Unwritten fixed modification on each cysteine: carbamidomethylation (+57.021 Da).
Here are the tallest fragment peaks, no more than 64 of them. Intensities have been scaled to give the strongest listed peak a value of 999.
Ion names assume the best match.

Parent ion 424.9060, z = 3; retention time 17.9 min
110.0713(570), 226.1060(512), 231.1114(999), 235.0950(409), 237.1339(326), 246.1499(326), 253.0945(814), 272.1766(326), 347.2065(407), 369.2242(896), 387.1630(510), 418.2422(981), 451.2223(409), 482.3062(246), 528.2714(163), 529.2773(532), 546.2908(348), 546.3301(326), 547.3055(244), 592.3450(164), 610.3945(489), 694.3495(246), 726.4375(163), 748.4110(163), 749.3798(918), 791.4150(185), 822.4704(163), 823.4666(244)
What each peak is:
mz,ion
272.1766,y2
369.2242,y3
482.3062,y4
610.3945,y5
822.4704,y7
451.2223,b4
791.4150,b7
529.2773,y9-NH3²⁺
110.0713,Imm-H
Match: VVHDPDKLPPR
Confidence: 0.99
Other possibilities: none
Molecular formula: C57H93N17O16
Monoisotopic mass: 1271.6986 Da
Intensity explained: 32%
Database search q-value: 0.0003
Taxon: Mus musculus
Measured neutral mass: 1271.696 Da
Residues the ladder does not order: V1-D4, P5-D6, P10-R11

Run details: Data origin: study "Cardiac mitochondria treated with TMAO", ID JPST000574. Material from Mus musculus was analysed. Cardiac mitochondrial fractions; SDS-PAGE lanes cut into 7 sections, in-gel trypsin digestion; nano-LC (ChromeXP C18 chip, trap and elute, 40 min gradient) coupled to TripleTOF 5600+ via nano-ESI, duplicate injections. Peptides were produced with trypsin as the protease. The mass spectrometer used for acquisition was TripleTOF 5600.